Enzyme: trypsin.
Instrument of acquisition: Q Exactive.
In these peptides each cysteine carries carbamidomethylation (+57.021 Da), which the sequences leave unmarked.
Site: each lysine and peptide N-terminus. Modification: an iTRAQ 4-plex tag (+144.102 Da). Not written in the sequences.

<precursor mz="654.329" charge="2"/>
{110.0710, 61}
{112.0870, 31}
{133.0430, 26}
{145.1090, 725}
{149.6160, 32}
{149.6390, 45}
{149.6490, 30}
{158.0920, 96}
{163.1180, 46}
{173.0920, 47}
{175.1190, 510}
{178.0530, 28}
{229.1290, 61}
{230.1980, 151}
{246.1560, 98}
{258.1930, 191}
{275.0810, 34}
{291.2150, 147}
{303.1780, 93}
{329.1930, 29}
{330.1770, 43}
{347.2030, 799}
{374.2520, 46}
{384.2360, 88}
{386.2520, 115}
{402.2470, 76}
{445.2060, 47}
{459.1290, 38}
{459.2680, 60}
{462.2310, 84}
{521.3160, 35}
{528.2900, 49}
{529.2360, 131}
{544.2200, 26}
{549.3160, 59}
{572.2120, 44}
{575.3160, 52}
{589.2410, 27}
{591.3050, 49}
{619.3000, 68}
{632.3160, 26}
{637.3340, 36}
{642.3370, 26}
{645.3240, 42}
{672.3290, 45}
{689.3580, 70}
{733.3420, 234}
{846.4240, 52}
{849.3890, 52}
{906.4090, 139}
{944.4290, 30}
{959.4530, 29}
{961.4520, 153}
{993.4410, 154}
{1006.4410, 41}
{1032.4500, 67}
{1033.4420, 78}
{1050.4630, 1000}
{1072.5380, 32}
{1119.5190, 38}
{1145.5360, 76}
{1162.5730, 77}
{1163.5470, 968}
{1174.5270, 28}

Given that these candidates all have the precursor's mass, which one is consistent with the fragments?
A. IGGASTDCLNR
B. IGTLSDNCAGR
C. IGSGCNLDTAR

Answer C: IGSGCNLDTAR. The counts of b and y ions that match are 6 for A, 5 for B and 17 for C.

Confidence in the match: secure, 99%
Fragment ions: 112.0870 is Imm-R-NH3, 133.0430 is Imm-C(cam), 145.1090 is cleaved tag, 158.0920 is y1-NH3, 173.0920 is int TA, 175.1190 is y1, 229.1290 is y2-NH3, 230.1980 is a1, 246.1560 is y2, 258.1930 is b1, 275.0810 is int CN, 329.1930 is y3-H2O, 330.1770 is y3-NH3, 347.2030 is y3, 374.2520 is a3, 384.2360 is b3-H2O, 402.2470 is b3, 445.2060 is y4-NH3, 459.2680 is b4, 462.2310 is y4, 575.3160 is y5, 591.3050 is a5, 619.3000 is b5, 645.3240 is p-H2O++, 672.3290 is y6-NH3, 689.3580 is y6, 733.3420 is b6, 846.4240 is b7, 849.3890 is y7, 906.4090 is y8, 944.4290 is b8-NH3, 961.4520 is b8, 993.4410 is y9, 1032.4500 is y10-H2O, 1033.4420 is y10-NH3, 1050.4630 is y10